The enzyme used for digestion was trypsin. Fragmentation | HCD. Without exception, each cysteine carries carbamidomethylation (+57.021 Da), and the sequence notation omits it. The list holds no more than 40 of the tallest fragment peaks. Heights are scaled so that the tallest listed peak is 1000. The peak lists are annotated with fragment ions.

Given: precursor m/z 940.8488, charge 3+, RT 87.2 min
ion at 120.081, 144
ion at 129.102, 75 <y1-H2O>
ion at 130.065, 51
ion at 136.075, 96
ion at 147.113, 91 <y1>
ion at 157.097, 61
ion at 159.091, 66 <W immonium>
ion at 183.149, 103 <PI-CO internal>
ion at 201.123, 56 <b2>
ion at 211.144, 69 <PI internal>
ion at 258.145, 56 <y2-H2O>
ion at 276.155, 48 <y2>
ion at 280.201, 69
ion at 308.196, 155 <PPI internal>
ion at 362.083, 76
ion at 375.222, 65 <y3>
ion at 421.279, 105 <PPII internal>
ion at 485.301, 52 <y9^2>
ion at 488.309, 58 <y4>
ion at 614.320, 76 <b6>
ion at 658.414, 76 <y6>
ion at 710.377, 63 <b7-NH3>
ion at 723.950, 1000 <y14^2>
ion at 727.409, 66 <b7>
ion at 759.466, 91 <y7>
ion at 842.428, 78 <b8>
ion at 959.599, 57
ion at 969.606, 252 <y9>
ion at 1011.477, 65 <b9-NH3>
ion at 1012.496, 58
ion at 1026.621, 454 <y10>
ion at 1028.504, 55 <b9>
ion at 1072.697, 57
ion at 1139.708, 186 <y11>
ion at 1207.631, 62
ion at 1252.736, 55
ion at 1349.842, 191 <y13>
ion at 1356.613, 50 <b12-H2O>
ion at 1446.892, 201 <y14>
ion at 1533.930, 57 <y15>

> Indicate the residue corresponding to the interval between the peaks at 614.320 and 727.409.
A residue mass of 113.084, that of leucine or isoleucine (L/I), matches the observed gap of 113.089.

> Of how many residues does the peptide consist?
The peptide is 26 residues long.

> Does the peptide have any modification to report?
Nope.

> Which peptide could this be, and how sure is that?
VTNGELIDWCVSPPIIGPLTGLIVEK
Est. probability: 99%